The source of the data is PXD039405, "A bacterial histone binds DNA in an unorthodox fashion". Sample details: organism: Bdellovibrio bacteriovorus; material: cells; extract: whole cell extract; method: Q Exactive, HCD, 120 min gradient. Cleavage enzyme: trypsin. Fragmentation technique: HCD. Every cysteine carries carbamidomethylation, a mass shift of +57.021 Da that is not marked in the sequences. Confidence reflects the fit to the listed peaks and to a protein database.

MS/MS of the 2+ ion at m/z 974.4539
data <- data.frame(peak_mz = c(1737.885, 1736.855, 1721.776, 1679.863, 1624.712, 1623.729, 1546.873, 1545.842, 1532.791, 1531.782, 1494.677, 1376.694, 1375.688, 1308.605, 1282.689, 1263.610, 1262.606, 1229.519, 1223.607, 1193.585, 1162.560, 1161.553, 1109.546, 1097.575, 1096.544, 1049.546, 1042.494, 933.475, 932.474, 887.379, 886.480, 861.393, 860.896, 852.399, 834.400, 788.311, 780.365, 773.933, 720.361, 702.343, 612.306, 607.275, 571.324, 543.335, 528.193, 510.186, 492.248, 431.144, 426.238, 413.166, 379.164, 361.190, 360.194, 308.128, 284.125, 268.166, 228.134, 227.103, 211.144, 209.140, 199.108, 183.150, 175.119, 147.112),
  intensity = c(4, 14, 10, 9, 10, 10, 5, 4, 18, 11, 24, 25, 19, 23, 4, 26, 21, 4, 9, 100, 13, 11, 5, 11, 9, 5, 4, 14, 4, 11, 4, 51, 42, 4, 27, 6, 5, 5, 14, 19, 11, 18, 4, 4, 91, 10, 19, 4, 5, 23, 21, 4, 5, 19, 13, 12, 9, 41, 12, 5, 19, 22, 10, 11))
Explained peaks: nothing assigned
Top candidate: unidentified
Neutral mass: 1946.893 Da